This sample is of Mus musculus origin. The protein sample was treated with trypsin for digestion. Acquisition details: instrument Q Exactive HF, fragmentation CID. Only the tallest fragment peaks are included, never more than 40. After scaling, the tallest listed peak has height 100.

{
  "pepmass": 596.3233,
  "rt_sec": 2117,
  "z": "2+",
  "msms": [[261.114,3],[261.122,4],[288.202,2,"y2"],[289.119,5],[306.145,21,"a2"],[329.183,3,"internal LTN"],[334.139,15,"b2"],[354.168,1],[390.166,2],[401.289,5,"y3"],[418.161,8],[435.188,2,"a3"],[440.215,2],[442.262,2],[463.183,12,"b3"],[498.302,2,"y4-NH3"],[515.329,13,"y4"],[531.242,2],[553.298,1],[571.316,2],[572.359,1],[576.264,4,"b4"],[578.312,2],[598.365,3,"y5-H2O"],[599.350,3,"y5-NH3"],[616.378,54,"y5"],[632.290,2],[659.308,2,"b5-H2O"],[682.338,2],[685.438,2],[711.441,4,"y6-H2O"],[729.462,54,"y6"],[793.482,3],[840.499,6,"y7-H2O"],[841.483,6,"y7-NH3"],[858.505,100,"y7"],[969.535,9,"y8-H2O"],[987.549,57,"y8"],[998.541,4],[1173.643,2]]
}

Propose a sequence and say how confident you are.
{"[+57.0215]-FEELTNLIR": "85%"}

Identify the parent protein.
Eukaryotic translation initiation factor 3 subunit C (Eif3c, Q8R1B4), residues 57 to 65.

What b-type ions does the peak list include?
b2, b3 and b4.

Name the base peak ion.
The ion y7 gives the peak at m/z 858.505; it corresponds to the last 7 residues (ELTNLIR), charge 1+.

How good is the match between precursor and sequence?
We calculate m/z 596.3220, so the error is +2.1 ppm.